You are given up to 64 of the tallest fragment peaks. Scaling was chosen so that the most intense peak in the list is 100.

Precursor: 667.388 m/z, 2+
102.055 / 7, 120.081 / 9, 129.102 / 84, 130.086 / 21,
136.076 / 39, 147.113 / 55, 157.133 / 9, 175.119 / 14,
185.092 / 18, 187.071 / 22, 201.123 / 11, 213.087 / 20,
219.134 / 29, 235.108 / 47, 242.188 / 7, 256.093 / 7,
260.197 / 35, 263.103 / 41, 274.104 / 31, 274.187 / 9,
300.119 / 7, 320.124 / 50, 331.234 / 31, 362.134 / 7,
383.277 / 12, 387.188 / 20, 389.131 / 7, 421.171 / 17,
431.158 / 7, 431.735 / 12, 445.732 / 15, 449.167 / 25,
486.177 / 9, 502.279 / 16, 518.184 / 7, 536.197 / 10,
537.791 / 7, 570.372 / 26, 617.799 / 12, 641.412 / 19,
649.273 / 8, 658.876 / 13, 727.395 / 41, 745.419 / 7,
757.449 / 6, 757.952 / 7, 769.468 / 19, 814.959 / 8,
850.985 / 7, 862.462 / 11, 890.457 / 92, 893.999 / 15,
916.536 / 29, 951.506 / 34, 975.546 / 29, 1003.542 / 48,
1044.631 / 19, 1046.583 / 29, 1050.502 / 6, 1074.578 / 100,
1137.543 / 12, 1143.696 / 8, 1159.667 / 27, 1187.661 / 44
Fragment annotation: 1074.578 is b10, 890.457 is b8, 129.102 is y1-H2O, 147.113 is y1, 1003.542 is b9, 1187.661 is b11, 727.395 is b7, 136.076 is imm. Y, 260.197 is y2, 951.506 is y9, 331.234 is y3, 1046.583 is a10, 975.546 is a9, 1159.667 is a11, 130.086 is y1-NH3, 502.279 is b9(2+), 445.732 is b8(2+), 658.876 is parent-NH3(2+), 383.277 is b3, 862.462 is a8, 242.188 is y2-H2O, 537.791 is b10(2+)
Interpretation: RILPGSCYIALK (0.99)
Monoisotopic mass: 1332.7588 Da
Bonds covered: 6 of 11
Protein: UDP-N-acetylmuramoyl-L-alanyl-D-glutamate--2,6-diaminopimelate ligase (murE, B2UPL3)
Residues: 32-43
Protein's organism: Akkermansia muciniphila
Measured neutral mass: 1332.761 Da

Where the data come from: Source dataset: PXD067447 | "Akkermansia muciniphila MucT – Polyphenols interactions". The sample material stems from Akkermansia muciniphila ATCC BAA-835. Experimental condition: strain: MucT (ATCC BAA-835); material: cells; medium: basal medium; treatment: vehicle control; time: 12 h. Protease: trypsin. Instrument: Orbitrap Exploris 480, HCD.